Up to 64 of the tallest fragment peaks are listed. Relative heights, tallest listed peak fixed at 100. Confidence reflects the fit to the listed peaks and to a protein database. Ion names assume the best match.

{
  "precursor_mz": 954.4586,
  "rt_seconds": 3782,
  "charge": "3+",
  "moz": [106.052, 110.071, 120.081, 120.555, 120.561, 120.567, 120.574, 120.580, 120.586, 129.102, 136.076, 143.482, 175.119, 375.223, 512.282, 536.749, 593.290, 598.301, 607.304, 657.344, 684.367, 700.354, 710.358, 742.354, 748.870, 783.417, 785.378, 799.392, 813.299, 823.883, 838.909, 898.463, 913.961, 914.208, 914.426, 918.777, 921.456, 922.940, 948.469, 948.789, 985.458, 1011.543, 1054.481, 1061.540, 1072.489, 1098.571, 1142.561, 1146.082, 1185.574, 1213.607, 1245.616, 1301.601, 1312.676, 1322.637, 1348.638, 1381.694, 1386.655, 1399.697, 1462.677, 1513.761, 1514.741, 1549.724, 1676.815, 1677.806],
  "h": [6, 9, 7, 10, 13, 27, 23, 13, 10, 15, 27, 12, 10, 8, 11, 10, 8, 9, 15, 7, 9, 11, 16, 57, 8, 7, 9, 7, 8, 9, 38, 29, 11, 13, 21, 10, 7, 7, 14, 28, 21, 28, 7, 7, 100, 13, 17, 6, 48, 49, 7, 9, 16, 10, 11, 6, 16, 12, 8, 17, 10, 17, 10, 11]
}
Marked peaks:
375.22 y3 +DLK
512.28 y4 +H
684.37 y6 +TA
799.39 y7 +D
914.43 y8 +D
985.46 y9 +A
1072.49 y10 +S
536.75 y10++
1185.57 y11 +I
593.29 y11++
1348.64 y12 +Y
1462.68 y13 +N
1549.72 y14 +S
785.38 b7
898.46 b8 +L
1011.54 b9 +L
1098.57 b10 +S
1213.61 b11 +D
607.30 b11++
1312.68 b12 +V
1399.70 b13 +S
700.35 b13++
1513.76 b14 +N
1676.82 b15 +Y
838.91 b15++
1301.60 b24++
129.10 y1-H2O
1054.48 y10-H2O
598.30 b11-H2O++
1381.69 b13-H2O
748.87 b14-NH3++
948.47 precursor-H2O+++
948.79 precursor-NH3+++
110.07 imm(H)
136.08 imm(Y)
1677.81 b15 iso1
Candidates, best first:
1. [Acetyl]-ATDLRADLLSDVSNYISADDTAHDLK, probability 40%

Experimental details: The sample was sourced from Caenorhabditis elegans. The sample: treatment: BS3 cross-linking; dose: 0.5 mM BS3; extract: in-gel trypsin digest of cross-linked bands. Digested with trypsin. Spectra from Orbitrap Ascend.